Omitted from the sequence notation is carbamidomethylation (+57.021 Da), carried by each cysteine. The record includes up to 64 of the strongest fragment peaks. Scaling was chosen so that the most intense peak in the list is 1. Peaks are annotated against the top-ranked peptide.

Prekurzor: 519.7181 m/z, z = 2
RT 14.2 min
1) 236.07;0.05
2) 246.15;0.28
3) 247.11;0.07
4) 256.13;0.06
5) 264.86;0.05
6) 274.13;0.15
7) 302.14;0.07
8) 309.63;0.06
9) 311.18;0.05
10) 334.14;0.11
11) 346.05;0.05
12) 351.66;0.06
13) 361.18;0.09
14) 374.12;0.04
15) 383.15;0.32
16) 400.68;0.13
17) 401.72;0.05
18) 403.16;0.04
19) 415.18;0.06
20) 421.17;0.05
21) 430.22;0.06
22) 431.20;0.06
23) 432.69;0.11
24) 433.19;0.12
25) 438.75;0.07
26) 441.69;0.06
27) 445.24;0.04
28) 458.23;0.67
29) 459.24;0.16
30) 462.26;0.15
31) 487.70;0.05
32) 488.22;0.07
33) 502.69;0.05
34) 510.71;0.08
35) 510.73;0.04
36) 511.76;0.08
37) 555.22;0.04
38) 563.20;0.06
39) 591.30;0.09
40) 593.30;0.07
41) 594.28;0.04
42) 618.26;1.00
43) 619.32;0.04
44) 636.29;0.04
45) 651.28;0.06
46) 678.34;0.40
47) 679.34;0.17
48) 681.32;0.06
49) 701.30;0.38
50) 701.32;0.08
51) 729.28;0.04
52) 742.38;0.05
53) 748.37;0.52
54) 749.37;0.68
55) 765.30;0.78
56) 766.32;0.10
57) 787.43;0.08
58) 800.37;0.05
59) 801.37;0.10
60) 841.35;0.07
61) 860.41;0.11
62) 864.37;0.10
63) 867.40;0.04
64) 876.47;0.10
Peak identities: y2 (246.15), b3-H2O (256.13), b3 (274.13), y5++ (309.63), int SVM[Oxidation] (334.14), y3 (361.18), y6++ (383.15), b4-H2O (403.16), b4 (421.17), y7++ (432.69), y7++ isotope (433.19), y4 (458.23), precursor-H2O++ (510.71), b5-H2O (563.20), y5 (618.26), y6-CH4SO (701.30), b7-CH4SO (729.28), y6 (765.30), y7-CH4SO (800.37), y7 (864.37)
Top candidate: SSVM[Oxidation]CPDAR
ID confidence: confident, 99%
Mods: oxidation on M4 | Chemical formula: C39H67N13O16S2 | Calculated mass: 1037.4270 Da | Precursor error: -5.2 ppm | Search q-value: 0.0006 | Observed mass: 1037.422 Da | Termini: one end was not made by the enzyme

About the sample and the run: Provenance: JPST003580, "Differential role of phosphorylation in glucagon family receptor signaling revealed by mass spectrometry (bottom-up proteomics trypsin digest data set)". The sample derives from Homo sapiens. Proteolysis: trypsin.